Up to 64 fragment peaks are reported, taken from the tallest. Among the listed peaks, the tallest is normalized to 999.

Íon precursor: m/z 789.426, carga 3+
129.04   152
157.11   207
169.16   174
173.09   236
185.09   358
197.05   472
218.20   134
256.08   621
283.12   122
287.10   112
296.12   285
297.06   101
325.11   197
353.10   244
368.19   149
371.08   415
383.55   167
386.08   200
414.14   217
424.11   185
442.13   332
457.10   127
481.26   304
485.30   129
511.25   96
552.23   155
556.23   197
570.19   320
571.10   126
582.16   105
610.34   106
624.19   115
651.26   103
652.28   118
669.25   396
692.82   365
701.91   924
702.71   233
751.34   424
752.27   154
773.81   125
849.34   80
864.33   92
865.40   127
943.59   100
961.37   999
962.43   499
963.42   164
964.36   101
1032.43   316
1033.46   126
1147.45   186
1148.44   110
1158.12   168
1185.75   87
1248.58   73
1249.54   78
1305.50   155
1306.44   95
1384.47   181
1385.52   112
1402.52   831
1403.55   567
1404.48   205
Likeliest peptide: AIAVSAGVPVVPGTDAPISCLTEAK (near certain, 99%)
Elemental formula: C104H176N26O34S
Explained intensity: 62%
Bond coverage: 13 of 24
Residues whose order the peaks leave open: A1-I2, V4-S5, A6-G7, P9-V10, I18-K25
Peak identities: y8 864.33, y9 961.37, y9(2+) 481.26, y10 1032.43, y11 1147.45, y12 1248.58, y13 1305.50, y14 1402.52, y14(2+) 701.91, y17(2+) 849.34, b2 185.09, b3 256.08, b5 442.13, b7 570.19, b8 669.25, b10 865.40, b14(2+) 610.34, y14-H2O(2+) 692.82, b5-H2O 424.11, b7-H2O 552.23, b8-H2O 651.26, a2 157.11, a5 414.14, y7 or y15(2+) 751.34, b7+i 571.10, y9+i 962.43, y10+i 1033.46, y11+i 1148.44, y13+i 1306.44, y14+i 1403.55

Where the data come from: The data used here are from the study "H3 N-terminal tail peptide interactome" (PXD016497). The sample originates from Xenopus laevis. Conditions of this sample: material: egg extract; extract: biotinylated H3.3 N-terminal tail peptide pull-down, streptavidin beads. The digestion used trypsin. These are HCD spectra acquired on Orbitrap Fusion. The fragment scans are low resolution (about ±0.5 m/z).